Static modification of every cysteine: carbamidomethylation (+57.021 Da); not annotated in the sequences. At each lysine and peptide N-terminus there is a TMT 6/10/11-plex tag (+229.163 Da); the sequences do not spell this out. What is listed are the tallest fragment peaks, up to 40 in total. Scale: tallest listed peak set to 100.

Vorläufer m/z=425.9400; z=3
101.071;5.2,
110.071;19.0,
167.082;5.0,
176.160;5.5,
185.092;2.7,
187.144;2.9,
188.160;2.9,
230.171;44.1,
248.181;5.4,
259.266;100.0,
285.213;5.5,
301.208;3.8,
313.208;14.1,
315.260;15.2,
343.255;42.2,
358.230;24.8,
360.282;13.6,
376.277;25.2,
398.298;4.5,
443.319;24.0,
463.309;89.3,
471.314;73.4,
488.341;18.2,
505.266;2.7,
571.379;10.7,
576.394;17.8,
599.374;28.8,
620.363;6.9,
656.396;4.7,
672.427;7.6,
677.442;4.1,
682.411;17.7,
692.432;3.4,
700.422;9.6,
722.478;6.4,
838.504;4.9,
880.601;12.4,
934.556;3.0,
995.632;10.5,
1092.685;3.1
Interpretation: LQQTISK (near certain, 99%)
Modified residues: only the fixed ones; Calculated mass: 1274.7964 Da; Matched intensity: 59%; Precursor neutral mass: 1274.798 Da
Fragment ions:
y1 +K	376.277
y2 +S	463.309
y3 +I	576.394
y4 +T	677.442
b1 +L	343.255
b2 +Q	471.314
b3 +Q	599.374
b4 +T	700.422
b4-18	682.411
a1	315.260
a2	443.319
a3	571.379
a4	672.427
Imm-Q	101.071
whole tag	230.171

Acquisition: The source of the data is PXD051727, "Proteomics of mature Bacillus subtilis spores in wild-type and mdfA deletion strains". The biological material was derived from Bacillus subtilis PY79. Conditions of this sample: strain: PY79; material: mature spores; extract: high pH reversed-phase peptide fraction; fraction: 6. The peptides come from proteins digested with trypsin. Instrument of acquisition: Orbitrap Fusion.